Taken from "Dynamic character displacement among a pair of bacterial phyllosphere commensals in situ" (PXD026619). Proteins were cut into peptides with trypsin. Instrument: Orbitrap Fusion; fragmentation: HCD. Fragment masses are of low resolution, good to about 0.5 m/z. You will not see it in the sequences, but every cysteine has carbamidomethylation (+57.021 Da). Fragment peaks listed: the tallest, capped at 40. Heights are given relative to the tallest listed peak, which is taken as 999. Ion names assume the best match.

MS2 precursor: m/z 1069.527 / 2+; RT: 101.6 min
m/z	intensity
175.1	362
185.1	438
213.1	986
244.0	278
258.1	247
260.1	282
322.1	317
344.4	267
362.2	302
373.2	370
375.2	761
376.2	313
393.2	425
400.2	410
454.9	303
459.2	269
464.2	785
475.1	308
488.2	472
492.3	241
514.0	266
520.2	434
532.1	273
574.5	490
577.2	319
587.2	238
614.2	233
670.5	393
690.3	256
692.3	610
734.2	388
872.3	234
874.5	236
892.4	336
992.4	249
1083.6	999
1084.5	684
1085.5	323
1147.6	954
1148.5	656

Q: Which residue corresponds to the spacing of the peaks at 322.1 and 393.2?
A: They sit 71.1 apart, and that matches alanine (A) (residue mass 71.0).

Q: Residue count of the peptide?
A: The peptide is 19 residues long.

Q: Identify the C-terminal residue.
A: R, that is, arginine.

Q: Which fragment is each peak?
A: 175.1: y(1), 185.1: a(2), 213.1: b(2), 322.1: y(2), 375.2: y(3)-18, 393.2: y(3), 464.2: y(4), 574.5: y(10)^2, 577.2: y(5), 587.2: b(5), 692.3: y(6), 874.5: b(8)-18, 892.4: b(8), 1147.6: y(10), 1148.5: y(10) 13C

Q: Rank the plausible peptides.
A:
1. VLMQDFTGVPCVVDLAAM[Oxidation]R | high, 99%